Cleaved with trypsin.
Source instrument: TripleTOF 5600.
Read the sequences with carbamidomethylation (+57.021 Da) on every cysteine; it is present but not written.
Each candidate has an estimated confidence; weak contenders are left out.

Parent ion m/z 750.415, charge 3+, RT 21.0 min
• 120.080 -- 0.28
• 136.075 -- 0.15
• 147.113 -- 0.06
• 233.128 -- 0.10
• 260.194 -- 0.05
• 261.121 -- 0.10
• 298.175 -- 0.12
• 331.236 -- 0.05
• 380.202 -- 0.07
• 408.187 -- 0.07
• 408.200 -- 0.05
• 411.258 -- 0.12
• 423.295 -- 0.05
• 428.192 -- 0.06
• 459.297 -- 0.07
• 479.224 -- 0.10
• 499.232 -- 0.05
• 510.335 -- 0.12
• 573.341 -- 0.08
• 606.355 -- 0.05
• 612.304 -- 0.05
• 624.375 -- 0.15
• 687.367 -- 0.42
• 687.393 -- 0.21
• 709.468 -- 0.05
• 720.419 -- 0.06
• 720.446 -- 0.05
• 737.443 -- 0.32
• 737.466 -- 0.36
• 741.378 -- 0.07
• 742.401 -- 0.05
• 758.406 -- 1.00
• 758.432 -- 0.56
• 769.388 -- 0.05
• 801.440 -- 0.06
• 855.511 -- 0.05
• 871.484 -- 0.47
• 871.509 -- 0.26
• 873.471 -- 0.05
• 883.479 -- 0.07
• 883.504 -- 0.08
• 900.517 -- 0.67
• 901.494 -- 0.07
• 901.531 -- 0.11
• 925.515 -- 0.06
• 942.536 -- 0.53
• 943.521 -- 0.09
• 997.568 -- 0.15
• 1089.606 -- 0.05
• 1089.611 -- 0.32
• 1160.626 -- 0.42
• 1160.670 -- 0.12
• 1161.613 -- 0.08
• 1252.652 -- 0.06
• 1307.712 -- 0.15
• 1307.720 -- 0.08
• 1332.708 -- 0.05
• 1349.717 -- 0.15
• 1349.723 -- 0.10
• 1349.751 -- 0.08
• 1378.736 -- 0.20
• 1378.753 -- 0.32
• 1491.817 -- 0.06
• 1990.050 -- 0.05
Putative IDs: {"SPLLVNIYPYFAIANNQAIK": "98%"}
Modified residues: none
Chemical formula: C107H165N25O28
Calculated mass: 2248.2256 Da
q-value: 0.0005
Matched peaks: 120.080 -> imm. F | 136.075 -> imm. Y | 147.113 -> y1 | 233.128 -> internal-YP-CO | 260.194 -> y2 | 261.121 -> internal-YP | 298.175 -> b3 | 331.236 -> y3 | 411.258 -> b4 | 423.295 -> internal-PLLV | 428.192 -> internal-ANNQ | 459.297 -> y4 | 510.335 -> b5 | 573.341 -> y5 | 606.355 -> b6-H2O | 624.375 -> b6 | 687.367 -> y6 | 720.419 -> b7-NH3 | 737.466 -> b7 | 741.378 -> y7-NH3 | 758.406 -> y7 | 871.509 -> y8 | 883.504 -> b8-NH3 | 900.517 -> b8 | 925.515 -> y9-NH3 | 942.536 -> y9 | 997.568 -> b9 | 1089.606 -> y10 | 1160.626 -> b10 | 1252.652 -> y11 | 1307.712 -> b11 | 1332.708 -> y12-NH3 | 1349.723 -> y12 | 1378.736 -> b12 | 1491.817 -> b13 | 1990.050 -> b18